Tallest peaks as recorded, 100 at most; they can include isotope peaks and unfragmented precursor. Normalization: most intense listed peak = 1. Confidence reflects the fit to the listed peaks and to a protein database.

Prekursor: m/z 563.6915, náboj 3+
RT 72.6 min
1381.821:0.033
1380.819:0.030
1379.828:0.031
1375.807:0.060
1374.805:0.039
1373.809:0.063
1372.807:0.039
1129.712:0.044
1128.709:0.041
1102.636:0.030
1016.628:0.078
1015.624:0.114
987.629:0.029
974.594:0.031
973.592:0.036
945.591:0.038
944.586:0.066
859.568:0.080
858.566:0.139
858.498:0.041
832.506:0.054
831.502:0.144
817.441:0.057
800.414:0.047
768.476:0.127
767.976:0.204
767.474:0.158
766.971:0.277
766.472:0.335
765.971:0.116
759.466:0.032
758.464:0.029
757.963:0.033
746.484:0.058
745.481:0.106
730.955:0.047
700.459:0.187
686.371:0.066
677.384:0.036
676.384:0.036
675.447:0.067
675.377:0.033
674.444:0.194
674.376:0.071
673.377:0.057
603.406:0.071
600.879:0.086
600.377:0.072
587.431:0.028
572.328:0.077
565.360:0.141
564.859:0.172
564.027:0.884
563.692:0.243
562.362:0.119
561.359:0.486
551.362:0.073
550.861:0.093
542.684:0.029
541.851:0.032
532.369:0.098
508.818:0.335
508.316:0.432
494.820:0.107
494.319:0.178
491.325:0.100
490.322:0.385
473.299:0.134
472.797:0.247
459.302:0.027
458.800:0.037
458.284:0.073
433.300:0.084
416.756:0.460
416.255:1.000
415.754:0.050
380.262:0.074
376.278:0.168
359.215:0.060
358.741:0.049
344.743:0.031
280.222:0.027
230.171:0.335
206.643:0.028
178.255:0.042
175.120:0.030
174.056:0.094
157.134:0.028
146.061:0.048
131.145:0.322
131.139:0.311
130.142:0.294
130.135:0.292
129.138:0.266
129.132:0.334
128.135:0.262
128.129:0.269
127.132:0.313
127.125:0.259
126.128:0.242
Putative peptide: (+229.16)-K(+229.16)EDLALAGGK(+229.16) (99%)
PTMs: a TMT 6/10/11-plex tag on the N-terminus, a TMT 6/10/11-plex tag on K1 and a TMT 6/10/11-plex tag on K10
Chemical formula: C67[13C]12H136N15[15N]3O21
Calculated mass: 1688.0441 Da
Mass error: +5.1 ppm
Share of listed intensity explained: 65%
Bonds covered: 9 of 9
Protein: Phosphoenolpyruvate synthase (Dhaf_4240, B8FUH7)
Location: 12-21
Organism: Desulfitobacterium hafniense
Fragment ions: reporter (126.128) | reporter (127.125) | reporter (127.132) | reporter (128.129) | reporter (128.135) | reporter (129.132) | reporter (129.138) | reporter (130.135) | reporter (130.142) | reporter (131.139) | reporter (131.145) | tag ion (230.171) | b2^2 (358.741) | y1 (376.278) | b3^2 (416.255) | b3^2+i (416.756) | y2 (433.300) | b4^2 (472.797) | b4^2+i (473.299) | y3 (490.322) | y3+i (491.325) | b5^2 (508.316) | b5^2+i (508.818) | y4 (561.359) | y4+i (562.362) | precursor^3 (563.692) | b1 (587.431) | b7^2 (600.377) | b7^2+i (600.879) | y5 (674.444) | y5+i (675.447) | y6 (745.481) | y6+i (746.484) | b3 (831.502) | b3+i (832.506) | y7 (858.566) | y7+i (859.568) | b4 (944.586) | b4+i (945.591) | y8 (973.592) | y8+i (974.594) | a5 (987.629) | b5 (1015.624) | b5+i (1016.628) | y9 (1102.636) | b6 (1128.709) | b6+i (1129.712)

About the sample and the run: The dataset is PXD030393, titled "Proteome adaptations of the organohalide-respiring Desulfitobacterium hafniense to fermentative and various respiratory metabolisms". The sample was obtained from Desulfitobacterium hafniense DCB-2. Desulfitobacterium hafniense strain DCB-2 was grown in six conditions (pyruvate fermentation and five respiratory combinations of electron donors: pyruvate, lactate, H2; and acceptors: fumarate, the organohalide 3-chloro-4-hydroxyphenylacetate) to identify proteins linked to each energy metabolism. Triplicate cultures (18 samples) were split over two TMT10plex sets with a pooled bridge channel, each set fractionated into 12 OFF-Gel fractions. Experimental condition: strain: DCB-2; material: cells; extract: OFF-Gel peptide fraction; fraction: 07. The proteins had been digested by trypsin. MS2 spectra: HCD, acquired on Orbitrap Fusion Lumos.